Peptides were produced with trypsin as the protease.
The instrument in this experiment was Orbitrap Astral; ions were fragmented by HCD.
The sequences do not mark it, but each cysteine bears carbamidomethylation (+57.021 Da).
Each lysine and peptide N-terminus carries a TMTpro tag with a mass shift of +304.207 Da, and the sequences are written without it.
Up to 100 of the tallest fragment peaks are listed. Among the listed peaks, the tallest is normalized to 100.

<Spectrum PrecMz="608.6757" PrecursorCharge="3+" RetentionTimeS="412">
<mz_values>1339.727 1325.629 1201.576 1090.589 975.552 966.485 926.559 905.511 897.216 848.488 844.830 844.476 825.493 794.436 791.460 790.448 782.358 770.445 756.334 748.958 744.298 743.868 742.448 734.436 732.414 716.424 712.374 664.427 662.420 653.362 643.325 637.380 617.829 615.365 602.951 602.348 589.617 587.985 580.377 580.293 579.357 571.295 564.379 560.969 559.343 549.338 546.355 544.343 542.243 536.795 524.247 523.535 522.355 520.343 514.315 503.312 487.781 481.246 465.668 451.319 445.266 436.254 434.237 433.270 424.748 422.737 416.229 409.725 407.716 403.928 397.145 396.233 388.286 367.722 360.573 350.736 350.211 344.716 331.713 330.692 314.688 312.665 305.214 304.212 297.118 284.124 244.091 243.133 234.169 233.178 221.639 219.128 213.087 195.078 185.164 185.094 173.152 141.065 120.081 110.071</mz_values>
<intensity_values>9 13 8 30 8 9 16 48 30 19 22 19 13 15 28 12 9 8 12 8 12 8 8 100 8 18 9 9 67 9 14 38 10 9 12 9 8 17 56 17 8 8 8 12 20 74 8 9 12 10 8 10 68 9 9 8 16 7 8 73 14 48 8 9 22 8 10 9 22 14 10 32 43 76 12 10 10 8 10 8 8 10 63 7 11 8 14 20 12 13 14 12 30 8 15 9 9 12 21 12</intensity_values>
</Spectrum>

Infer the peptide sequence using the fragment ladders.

In neutral form, the 3+ precursor at m/z 608.6757 has a mass of 1823.005 Da.

Here is the y series, read from the C-terminus and starting from water plus a proton (19.018):
y1 451.319: +432.301 = K(+304.21)
y2 522.355: +71.036 = A
y3 637.380: +115.025 = D
y4 734.436: +97.056 = P
MH+ exceeds the last y ion by 1089.58, corresponding to an unresolved gap

b series, reading in from the N-terminus, initial value a proton (1.007):
b1 436.254: +435.247 = M with the terminal +304.21
b2 549.338: +113.084 = L/I
b3 662.420: +113.082 = L/I
b4 791.460: +129.040 = E
b5 848.488: +57.028 = G
b6 905.511: +57.023 = G
b8 1090.589: +185.078 = perhaps A + N, or G + Q (order unknown)

What the steps support is MLLEGG{185.078}PDAK; they leave the rest open. L is written for L/I.

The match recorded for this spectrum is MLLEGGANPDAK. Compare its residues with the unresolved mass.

Gap 185.078 -> AN (185.080)
Peptide mass: 1823.011 Da (calculated).

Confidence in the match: 99%
Annotation:
internal EGG: 244.09
internal PDA: 284.12
tag ion: 305.21
y4^2: 367.72
y5-17^2: 416.23
y5^2: 424.75
b1: 436.25
y1: 451.32
y2: 522.36
b2: 549.34
y3: 637.38
b3: 662.42
y4-18: 716.42
y4: 734.44
b4: 791.46
b5: 848.49
b6: 905.51
b8: 1090.59